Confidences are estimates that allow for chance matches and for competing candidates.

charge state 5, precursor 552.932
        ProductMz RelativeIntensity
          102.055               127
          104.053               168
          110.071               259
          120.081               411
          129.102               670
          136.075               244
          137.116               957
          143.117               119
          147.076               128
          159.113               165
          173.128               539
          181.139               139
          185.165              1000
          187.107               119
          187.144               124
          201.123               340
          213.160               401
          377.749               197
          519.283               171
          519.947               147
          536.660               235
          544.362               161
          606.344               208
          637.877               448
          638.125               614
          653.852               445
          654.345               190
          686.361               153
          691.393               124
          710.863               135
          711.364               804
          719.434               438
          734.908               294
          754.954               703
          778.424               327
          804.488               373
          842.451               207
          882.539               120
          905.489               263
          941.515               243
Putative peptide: VISSANRAVVGVVAGGGRIDKPILKAGR - high, 90%
Calculated monoisotopic mass: 2759.6246 Da
Intensity explained: 29%
Cleavages seen: 7 of 27
From protein: Large ribosomal subunit protein uL2 (RPL8, P62917)
Residues: 157-184
Observed mass: 2759.624 Da
Order taken from the database: V1-I2, S3-V10, G11-V12, G15-K21, P22-I23, L24-R28
Ions assigned: 544.36 = y5; 377.75 = y7^2; 719.43 = y14^2; 754.95 = y15^2; 804.49 = y16^2; 536.66 = y16^3; 882.54 = y18^2; 213.16 = b2; 519.28 = b11-17^2; 185.17 = a2

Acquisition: The sample was taken from Homo sapiens. Sample conditions: material: cell lysate; method: SILAC, Q Exactive; silac pair: MCF-10A vs MCF-7. The digest was prepared with trypsin. Peptides were fragmented with HCD.